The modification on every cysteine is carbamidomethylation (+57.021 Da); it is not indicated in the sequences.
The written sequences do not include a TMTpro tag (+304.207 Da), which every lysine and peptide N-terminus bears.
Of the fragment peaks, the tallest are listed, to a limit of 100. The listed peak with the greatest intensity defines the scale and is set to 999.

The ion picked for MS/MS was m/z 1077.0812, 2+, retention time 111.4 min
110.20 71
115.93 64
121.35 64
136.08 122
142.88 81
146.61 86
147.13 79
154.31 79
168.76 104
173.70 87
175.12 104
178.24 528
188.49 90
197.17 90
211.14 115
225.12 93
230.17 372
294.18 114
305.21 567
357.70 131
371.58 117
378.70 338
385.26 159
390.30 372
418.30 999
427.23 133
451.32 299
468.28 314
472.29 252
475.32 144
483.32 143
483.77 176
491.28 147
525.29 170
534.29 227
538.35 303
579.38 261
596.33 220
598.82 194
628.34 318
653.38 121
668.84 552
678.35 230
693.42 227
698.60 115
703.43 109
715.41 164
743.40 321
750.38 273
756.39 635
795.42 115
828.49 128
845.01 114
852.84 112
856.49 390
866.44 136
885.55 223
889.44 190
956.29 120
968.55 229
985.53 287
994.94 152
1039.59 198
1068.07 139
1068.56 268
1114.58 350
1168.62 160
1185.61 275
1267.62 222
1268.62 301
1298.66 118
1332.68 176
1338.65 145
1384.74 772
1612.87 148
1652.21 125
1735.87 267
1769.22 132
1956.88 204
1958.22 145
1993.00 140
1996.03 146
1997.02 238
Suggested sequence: YQFIEEAFQNQK (moderate); YQFLEEAFQNQK (very low)
Observed mass: 2152.148 Da
Matched peaks under the best match: 305.21 whole tag, 856.49 b4, 1114.58 b6, 743.40 b3, 468.28 b1, 451.32 y1, 985.53 b5, 1185.61 b7, 1068.56 precursor-NH3^2+, 579.38 y2, 968.55 y5, 693.42 y3, 596.33 b2, 1039.59 y6, 1332.68 b8, 715.41 a3, 1168.62 y7, 1068.07 precursor-H2O^2+, 828.49 a4, 136.08 imm(Y)

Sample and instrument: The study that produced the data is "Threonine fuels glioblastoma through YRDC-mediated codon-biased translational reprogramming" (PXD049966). Source species: Homo sapiens. The study asks how threonine and the tRNA t6A-modifying enzyme YRDC support elevated translation in glioblastoma stem cells. Proteomes of patient-derived glioblastoma stem cells grown in control or threonine-altered medium were compared using multiplexed TMTpro labelling. Sample conditions: strain: GSC456; material: glioblastoma stem cells; health: glioblastoma; fraction: 04. Protease for the digest: trypsin. The spectra come from Orbitrap Fusion Lumos, and fragmentation was by HCD.